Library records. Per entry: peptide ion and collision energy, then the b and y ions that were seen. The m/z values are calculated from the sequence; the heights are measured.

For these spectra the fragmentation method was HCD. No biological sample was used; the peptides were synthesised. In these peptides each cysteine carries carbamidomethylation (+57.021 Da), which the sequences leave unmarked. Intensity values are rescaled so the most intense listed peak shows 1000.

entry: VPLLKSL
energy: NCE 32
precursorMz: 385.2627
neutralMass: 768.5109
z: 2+
Mz: [132.102, 197.128, 219.134, 310.213, 335.729, 347.229, 423.297, 460.313, 573.397, 670.450]
intensity: [60, 70, 70, 20, 1000, 360, 10, 340, 300, 160]
ann: ["y1", "b2", "y2", "b3", "y6^2", "y3", "b4", "y4", "y5", "y6"]

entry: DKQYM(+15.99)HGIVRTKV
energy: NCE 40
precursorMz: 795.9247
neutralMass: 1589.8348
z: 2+
Mz: [244.129, 246.181, 347.229, 372.188, 455.285, 503.330, 528.803, 535.251, 602.398, 610.334, 715.482, 738.411, 772.504, 909.563, 1056.598]
intensity: [550, 100, 30, 670, 160, 240, 30, 120, 250, 40, 140, 40, 1000, 950, 110]
ann: ["b2", "y2", "y3", "b3", "y8^2", "y4", "y9^2", "b4", "y5", "y10^2", "y6", "y12^2", "y7", "y8", "y9"]

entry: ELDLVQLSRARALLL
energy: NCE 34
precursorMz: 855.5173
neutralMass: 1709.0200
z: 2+
Mz: [132.102, 243.134, 245.186, 358.161, 450.293, 471.245, 506.835, 570.313, 570.864, 585.408, 620.398, 641.367, 656.445, 676.940, 698.372, 733.428, 734.454, 789.970, 790.996, 899.578, 1012.663, 1054.589, 1140.721, 1239.790]
intensity: [20, 50, 70, 280, 10, 130, 20, 60, 30, 20, 160, 150, 60, 1000, 20, 80, 80, 200, 200, 30, 20, 30, 30, 20]
ann: ["y1", "b2", "y2", "b3", "y8^2", "b4", "y9^2", "b5", "y10^2", "y5", "y11^2", "b11^2", "y6", "y12^2", "b6", "b13^2", "y13^2", "b14^2", "y14^2", "y8", "y9", "b9", "y10", "y11"]

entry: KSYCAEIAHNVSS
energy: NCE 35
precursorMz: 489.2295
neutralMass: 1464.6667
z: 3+
Mz: [106.050, 193.082, 216.134, 270.118, 305.636, 379.198, 530.748, 539.228, 543.252, 587.769, 610.265, 614.289, 637.303, 680.819, 727.373, 739.308, 852.392, 856.416, 923.429, 1060.488]
intensity: [510, 220, 60, 40, 10, 60, 460, 130, 30, 1000, 190, 40, 110, 30, 40, 210, 70, 20, 320, 40]
ann: ["y1", "y2", "b2", "b4^2", "b5^2", "b3", "b9^2", "b4", "y5", "b10^2", "b5", "y6", "b11^2", "b12^2", "y7", "b6", "b7", "y8", "b8", "b9"]

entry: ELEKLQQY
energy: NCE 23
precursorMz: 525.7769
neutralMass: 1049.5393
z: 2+
Mz: [182.081, 310.140, 372.177, 435.240, 438.198, 500.271, 551.282, 613.356, 679.377, 741.414, 869.473, 921.504]
intensity: [1000, 500, 50, 160, 100, 30, 160, 40, 290, 250, 250, 20]
ann: ["y1", "y2", "b3", "b7^2", "y3", "b4", "y4", "b5", "y5", "b6", "b7", "y7"]

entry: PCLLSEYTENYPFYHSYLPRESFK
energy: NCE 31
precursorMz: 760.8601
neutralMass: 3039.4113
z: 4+
Mz: [147.113, 258.091, 294.181, 371.175, 381.213, 382.208, 476.242, 484.259, 557.616, 563.798, 571.291, 611.970, 632.328, 666.357, 700.333, 713.859, 763.410, 787.394, 835.920, 863.397, 876.494, 917.452, 964.444, 965.443, 974.473, 1038.994, 1089.518, 1093.487, 1126.589, 1171.050, 1207.530, 1263.648, 1279.087, 1426.711, 1573.780, 1670.833]
intensity: [70, 330, 30, 360, 30, 20, 20, 230, 170, 40, 80, 20, 210, 20, 290, 190, 320, 150, 1000, 130, 100, 200, 50, 30, 170, 120, 100, 50, 300, 20, 60, 160, 20, 40, 20, 40]
ann: ["y1", "b2", "y2", "b3", "y3", "y6^2", "y11^3", "b4", "y13^3", "y9^2", "b5", "y14^3", "y10^2", "y5", "b6", "y11^2", "y6", "y12^2", "y13^2", "b7", "y7", "y14^2", "b8", "b23^3", "y15^2", "y16^2", "y17^2", "b9", "y9", "y18^2", "b10", "y10", "y20^2", "y11", "y12", "y13"]

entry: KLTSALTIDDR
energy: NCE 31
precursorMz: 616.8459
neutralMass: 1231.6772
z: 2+
Mz: [175.119, 242.186, 290.146, 343.234, 405.173, 501.303, 619.305, 732.389, 803.426, 890.458, 943.546, 991.505, 1104.589]
intensity: [620, 150, 520, 60, 40, 60, 220, 240, 210, 340, 130, 1000, 400]
ann: ["y1", "b2", "y2", "b3", "y3", "b5", "y5", "y6", "y7", "y8", "b9", "y9", "y10"]

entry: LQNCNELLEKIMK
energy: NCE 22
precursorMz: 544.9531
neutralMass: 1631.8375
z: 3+
Mz: [147.113, 242.150, 278.153, 381.233, 437.775, 559.318, 639.333, 648.375, 696.355, 759.309, 760.384, 761.459, 874.543]
intensity: [30, 220, 20, 20, 40, 20, 70, 40, 1000, 50, 190, 60, 20]
ann: ["y1", "b2", "y2", "y6^2", "y7^2", "y9^2", "y10^2", "y5", "y11^2", "b6", "y12^2", "y6", "y7"]

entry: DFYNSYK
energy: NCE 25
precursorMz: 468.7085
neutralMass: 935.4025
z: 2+
Mz: [147.113, 263.103, 310.176, 337.661, 397.208, 411.195, 426.166, 511.251, 674.314, 821.383]
intensity: [40, 170, 50, 20, 90, 40, 10, 240, 1000, 10]
ann: ["y1", "b2", "y2", "y5^2", "y3", "y6^2", "b3", "y4", "y5", "y6"]

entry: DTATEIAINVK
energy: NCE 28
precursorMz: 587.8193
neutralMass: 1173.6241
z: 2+
Mz: [147.113, 217.082, 246.181, 288.119, 360.224, 389.167, 444.263, 473.308, 479.782, 518.209, 544.345, 631.293, 657.429, 702.330, 786.472, 815.415, 887.520, 958.557, 1028.526]
intensity: [140, 390, 90, 150, 370, 210, 60, 370, 30, 110, 780, 70, 880, 70, 810, 40, 1000, 600, 10]
ann: ["y1", "b2", "y2", "b3", "y3", "b4", "y8^2", "y4", "y9^2", "b5", "y5", "b6", "y6", "b7", "y7", "b8", "y8", "y9", "b10"]